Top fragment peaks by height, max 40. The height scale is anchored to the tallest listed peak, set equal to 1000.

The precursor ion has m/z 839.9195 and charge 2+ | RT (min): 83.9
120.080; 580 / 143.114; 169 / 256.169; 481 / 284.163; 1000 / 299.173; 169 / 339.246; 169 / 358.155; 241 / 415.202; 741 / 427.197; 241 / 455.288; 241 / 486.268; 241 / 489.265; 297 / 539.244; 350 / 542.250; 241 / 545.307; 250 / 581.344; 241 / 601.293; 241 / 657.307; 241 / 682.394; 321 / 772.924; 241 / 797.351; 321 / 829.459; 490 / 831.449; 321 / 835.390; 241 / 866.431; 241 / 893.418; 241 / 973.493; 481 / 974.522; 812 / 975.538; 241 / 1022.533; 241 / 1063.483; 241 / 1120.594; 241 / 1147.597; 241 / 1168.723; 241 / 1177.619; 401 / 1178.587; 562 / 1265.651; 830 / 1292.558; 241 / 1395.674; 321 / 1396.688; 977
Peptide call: [+42.0106]-AGLMSGFGSFTHAVVR 90%
Theoretical neutral mass: 1677.8297 Da
Intensity explained: 33%
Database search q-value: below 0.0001
Order not shown by the fragments: A1-L3, F7-S9, H12-R16
Peak identities:
| m/z | ion |
|---|---|
| 120.08 | immonium F |
| 256.17 | a3 |
| 284.16 | b3 |
| 415.20 | b4 |
| 581.34 | y5 |
| 682.39 | y6 |
| 829.46 | y7 |
| 1120.59 | y10 |
| 1177.62 | y11 |
| 1395.67 | y13 |

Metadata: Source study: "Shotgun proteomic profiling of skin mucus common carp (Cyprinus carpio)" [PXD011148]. Sample species: Cyprinus carpio. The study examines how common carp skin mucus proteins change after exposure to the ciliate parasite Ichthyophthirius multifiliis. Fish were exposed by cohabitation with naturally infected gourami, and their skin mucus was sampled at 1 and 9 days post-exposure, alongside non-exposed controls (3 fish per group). The sample: material: skin mucus; treatment: Ichthyophthirius multifiliis exposure by cohabitation; time: 1 day post-exposure; group: exposed 1 day. The protein sample was treated with trypsin for digestion. Acquired on TripleTOF 5600.